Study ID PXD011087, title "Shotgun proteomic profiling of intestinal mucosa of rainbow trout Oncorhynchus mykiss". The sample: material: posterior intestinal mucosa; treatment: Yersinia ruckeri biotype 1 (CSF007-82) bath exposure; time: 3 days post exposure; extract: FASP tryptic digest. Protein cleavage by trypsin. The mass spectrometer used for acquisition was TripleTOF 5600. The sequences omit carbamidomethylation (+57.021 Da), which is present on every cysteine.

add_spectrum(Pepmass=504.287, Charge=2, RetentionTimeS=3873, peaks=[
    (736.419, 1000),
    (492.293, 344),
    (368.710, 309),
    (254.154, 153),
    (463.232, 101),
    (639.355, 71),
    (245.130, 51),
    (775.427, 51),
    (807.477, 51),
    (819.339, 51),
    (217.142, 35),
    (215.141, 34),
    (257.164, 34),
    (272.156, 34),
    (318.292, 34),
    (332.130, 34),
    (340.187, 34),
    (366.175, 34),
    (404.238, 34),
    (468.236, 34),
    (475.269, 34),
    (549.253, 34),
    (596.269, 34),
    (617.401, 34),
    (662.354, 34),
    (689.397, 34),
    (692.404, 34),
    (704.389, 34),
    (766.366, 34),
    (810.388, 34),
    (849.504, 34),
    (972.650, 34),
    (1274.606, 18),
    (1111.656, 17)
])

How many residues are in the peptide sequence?
Length: 9 residues.

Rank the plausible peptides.
GTIPFAFVR (99%)

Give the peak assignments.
[(492.293, "y4"), (639.355, "y5"), (736.419, "y6"), (368.710, "y6++"), (849.504, "y7"), (272.156, "b3"), (257.164, "y2-NH3"), (475.269, "y4-NH3"), (254.154, "b3-H2O"), (245.130, "int PF"), (463.232, "int PFAF")]

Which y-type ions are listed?
y4, y5, y6 and y7.

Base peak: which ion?
m/z 736.419, ion y6, the last 6 residues (PFAFVR), charge 1+.

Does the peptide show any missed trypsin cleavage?
There are none.

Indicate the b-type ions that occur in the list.
b3.